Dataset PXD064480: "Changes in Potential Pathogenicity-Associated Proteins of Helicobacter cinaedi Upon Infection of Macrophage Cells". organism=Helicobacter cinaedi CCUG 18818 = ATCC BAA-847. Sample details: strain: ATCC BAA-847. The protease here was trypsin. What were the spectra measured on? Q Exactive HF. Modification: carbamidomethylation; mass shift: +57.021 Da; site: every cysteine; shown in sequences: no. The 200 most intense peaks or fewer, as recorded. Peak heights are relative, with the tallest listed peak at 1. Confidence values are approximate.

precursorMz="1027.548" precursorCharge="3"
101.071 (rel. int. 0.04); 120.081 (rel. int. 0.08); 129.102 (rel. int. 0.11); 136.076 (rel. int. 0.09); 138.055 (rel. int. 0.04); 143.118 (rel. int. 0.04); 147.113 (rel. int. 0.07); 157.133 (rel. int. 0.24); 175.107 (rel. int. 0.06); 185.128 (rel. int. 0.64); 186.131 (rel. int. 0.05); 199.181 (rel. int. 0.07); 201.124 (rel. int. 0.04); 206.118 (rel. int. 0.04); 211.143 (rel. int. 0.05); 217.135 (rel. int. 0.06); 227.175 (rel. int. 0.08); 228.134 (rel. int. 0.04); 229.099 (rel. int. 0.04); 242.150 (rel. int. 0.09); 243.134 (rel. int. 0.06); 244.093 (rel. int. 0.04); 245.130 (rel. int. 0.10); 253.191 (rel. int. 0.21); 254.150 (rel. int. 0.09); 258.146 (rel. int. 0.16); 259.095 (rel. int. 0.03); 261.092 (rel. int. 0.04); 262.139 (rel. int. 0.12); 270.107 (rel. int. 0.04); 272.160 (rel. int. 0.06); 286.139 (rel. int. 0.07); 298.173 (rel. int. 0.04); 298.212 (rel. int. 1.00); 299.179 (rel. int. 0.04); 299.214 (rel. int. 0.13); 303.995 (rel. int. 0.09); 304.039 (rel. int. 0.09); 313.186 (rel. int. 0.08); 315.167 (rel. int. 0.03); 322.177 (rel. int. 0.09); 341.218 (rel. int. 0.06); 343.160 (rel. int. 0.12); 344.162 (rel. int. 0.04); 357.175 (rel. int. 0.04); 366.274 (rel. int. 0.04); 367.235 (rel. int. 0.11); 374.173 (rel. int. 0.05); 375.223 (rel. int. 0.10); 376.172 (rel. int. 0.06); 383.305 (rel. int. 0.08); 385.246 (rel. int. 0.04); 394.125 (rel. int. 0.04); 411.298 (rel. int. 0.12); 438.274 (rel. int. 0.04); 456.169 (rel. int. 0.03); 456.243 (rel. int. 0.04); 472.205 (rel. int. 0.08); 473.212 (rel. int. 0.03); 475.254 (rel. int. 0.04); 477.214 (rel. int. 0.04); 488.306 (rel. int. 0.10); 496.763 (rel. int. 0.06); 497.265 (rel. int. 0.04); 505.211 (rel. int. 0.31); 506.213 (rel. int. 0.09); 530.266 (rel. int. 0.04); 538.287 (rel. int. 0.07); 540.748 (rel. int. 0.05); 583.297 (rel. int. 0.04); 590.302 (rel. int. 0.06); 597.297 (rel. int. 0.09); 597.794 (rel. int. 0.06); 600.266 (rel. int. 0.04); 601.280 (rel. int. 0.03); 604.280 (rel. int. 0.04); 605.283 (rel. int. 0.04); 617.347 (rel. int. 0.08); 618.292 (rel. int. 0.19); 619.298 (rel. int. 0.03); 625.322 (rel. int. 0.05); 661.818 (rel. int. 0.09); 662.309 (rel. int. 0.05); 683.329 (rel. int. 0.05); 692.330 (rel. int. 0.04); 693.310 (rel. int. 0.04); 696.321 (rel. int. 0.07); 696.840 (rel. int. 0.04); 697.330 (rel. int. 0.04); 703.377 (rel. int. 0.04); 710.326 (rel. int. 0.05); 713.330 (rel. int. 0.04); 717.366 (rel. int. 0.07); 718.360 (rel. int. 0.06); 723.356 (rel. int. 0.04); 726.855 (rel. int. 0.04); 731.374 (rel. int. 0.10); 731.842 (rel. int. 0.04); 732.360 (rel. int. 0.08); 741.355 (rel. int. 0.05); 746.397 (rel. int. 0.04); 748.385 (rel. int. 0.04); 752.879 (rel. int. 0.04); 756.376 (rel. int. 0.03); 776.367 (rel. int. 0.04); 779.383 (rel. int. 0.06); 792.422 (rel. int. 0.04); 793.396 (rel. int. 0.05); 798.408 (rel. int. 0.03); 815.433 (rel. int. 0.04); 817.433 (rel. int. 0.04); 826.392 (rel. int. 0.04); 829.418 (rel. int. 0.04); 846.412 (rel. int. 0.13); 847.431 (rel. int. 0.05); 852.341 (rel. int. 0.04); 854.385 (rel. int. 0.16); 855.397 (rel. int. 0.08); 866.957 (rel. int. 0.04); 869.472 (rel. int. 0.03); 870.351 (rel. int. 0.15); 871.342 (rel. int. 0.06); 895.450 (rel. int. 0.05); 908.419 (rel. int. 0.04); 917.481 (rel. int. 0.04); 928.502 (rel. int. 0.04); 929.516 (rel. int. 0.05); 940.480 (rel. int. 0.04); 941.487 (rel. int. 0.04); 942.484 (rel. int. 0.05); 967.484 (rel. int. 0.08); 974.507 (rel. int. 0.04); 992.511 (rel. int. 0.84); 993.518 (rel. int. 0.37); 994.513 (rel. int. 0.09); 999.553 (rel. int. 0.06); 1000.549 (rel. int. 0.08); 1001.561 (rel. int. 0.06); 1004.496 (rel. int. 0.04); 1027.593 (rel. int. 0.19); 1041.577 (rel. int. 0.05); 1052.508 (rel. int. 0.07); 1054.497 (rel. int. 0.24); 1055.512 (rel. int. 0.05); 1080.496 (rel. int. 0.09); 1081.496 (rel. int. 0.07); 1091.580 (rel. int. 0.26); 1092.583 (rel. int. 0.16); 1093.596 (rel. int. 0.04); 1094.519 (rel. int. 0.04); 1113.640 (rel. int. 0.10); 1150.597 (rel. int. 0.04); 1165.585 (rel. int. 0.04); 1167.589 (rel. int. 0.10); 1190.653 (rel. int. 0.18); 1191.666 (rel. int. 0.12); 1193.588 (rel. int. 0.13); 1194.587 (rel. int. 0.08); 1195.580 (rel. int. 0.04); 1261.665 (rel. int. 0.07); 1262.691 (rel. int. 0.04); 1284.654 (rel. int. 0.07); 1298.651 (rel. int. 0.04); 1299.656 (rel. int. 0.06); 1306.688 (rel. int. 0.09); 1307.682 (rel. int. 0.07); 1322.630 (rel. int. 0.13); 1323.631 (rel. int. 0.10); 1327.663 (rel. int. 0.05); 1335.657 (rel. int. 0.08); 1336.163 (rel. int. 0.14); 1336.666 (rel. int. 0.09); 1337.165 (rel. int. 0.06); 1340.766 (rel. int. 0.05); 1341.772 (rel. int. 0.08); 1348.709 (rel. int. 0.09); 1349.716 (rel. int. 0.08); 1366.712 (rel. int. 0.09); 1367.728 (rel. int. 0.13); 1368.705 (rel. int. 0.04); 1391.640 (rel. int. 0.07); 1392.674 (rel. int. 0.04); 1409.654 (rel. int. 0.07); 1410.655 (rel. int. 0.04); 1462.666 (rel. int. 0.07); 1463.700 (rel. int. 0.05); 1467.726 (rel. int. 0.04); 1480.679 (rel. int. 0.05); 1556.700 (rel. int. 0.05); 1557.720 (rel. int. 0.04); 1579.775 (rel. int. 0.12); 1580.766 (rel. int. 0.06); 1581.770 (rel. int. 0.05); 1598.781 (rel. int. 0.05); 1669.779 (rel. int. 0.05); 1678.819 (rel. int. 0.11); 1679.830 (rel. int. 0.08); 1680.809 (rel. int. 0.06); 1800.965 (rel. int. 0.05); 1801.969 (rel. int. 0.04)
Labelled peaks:
120.081,imm F
129.102,y1-H2O
147.113,y1
157.133,a2
185.128,b2
186.131,b2 iso1
258.146,int. SVA
262.139,y2
298.212,b3
299.214,b3 iso1
367.235,int. AVVP
374.173,int. MEI
375.223,y3
411.298,b4
488.306,y4
496.763,y8++
497.265,y8++ iso1
505.211,int. PFME
506.213,int. PFME iso1
617.347,y5
618.292,int. PFMEI
619.298,int. PFMEI iso1
731.374,y6-NH3
748.385,y6
866.957,b16++
895.450,y7
974.507,y8-H2O
992.511,y8
993.518,y8 iso1
994.513,y8 iso2
1091.580,y9
1092.583,y9 iso1
1093.596,y9 iso2
1190.653,y10
1191.666,y10 iso1
1261.665,y11
1335.657,y24++
1336.163,y24++ iso1
1336.666,y24++ iso2
1337.165,y24++ iso3
1348.709,y12
1349.716,y12 iso1
1800.965,y16
1801.969,y16 iso1
Peptide: ALLLPMSVASHCPLLESAVVPFMEILDK
P(correct): 99%
Monoisotopic mass: 3079.6160 Da; Intensity explained: 42%; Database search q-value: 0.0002; Species: Helicobacter cinaedi; Observed mass: 3079.622 Da